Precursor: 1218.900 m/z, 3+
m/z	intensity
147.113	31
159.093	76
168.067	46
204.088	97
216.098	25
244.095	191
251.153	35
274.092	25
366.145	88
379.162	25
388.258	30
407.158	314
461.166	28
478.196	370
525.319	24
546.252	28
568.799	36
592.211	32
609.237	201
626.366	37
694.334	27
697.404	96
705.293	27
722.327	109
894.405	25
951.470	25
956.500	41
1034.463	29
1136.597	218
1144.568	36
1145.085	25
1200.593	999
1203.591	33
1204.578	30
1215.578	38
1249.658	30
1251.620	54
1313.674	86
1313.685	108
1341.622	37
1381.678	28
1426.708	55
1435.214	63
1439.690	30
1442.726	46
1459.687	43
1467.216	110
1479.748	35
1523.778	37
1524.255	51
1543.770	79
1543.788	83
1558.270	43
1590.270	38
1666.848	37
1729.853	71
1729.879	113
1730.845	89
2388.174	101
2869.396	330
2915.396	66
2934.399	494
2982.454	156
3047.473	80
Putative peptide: NEYAMIGNNM[Oxidation]ITC[Carbamidomethyl]INGIWTELPM[Oxidation]C[Carbamidomethyl]VATHQLK
ID confidence: near certain
Close rivals: n/a
Modified residues: oxidation on M10, carbamidomethylation on C13, oxidation on M23 and carbamidomethylation on C24; Formula: C156H248N42O49S5; Matched intensity: 64%; Protein: Complement factor H-related protein 5 (CFHR5, Q9BXR6); Residues: 299-329; Organism: Homo sapiens; Order not fixed by the main ion series: N1-E2, G7-N8, N9-I11, T12-I17, P22-M23, C24-V25, Q29-L30
Assignments:
m/z 1200.59: y(10)
m/z 478.20: b(4)
m/z 2869.40: y(25)-CH4SO
m/z 407.16: b(3)
m/z 1136.60: y(10)-CH4SO
m/z 609.24: b(5)
m/z 244.10: b(2)
m/z 1467.22: y(25)^2
m/z 722.33: b(6)
m/z 2388.17: y(20)
m/z 697.40: y(6)
m/z 1730.85: y(14) 13C
m/z 1313.67: y(11)
m/z 1543.77: y(13)
m/z 159.09: imm W
m/z 1729.85: y(14)
m/z 2915.40: y(25)-H2O
m/z 1442.73: y(12)
m/z 956.50: y(8)
m/z 626.37: y(5)
m/z 592.21: b(5)-NH3
m/z 147.11: y(1)
m/z 388.26: y(3)
m/z 461.17: b(4)-NH3
m/z 1381.68: y(23)^2
m/z 705.29: b(6)-NH3
m/z 216.10: a(2)
m/z 379.16: a(3)
m/z 525.32: y(4)

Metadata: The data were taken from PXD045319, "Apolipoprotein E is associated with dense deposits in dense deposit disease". Taxon: Homo sapiens. The sample: material: laser-microdissected glomeruli (FFPE kidney biopsy); clinical group: C3 glomerulonephritis. Peptides were produced with trypsin as the protease.